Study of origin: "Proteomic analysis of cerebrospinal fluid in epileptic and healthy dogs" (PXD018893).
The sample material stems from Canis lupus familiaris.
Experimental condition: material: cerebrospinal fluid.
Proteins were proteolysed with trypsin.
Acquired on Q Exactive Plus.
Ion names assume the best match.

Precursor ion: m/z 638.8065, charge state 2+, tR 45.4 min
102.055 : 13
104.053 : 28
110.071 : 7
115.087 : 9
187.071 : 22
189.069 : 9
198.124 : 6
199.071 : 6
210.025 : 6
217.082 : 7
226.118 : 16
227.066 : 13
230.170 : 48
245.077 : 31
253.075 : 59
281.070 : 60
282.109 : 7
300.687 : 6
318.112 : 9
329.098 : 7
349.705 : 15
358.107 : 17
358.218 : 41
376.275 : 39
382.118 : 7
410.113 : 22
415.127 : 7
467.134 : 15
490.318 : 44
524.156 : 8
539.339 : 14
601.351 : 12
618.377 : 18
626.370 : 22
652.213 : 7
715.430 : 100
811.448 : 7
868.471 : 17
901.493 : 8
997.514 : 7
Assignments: 376.275 y1; 490.318 y2; 618.377 y3; 715.430 y4; 358.218 y4++; 901.493 y6; 245.077 b2; 601.351 y3-NH3; 349.705 y4-NH3++; 227.066 b2-H2O; 358.107 b3-H2O; 415.127 b4-H2O; 102.055 a1; 217.082 a2; 187.071 internal-GE; 189.069 internal-MG; 198.124 internal-PQ-CO; 226.118 internal-PQ; 318.112 internal-MGE; 104.053 immonium M; 230.170 intact tag
Proposed peptide: EDMGEPQNK[TMT6plex] 0.99
Formula: C49[13C]4H86N13[15N]O20S
Precursor error: +1.3 ppm
Backbone bonds with an ion: 6 of 8
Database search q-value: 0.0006
From protein: SPARC (SPARCL1, A0A8P0PH25)
Protein's organism: Canis lupus
Observed mass: 1275.598 Da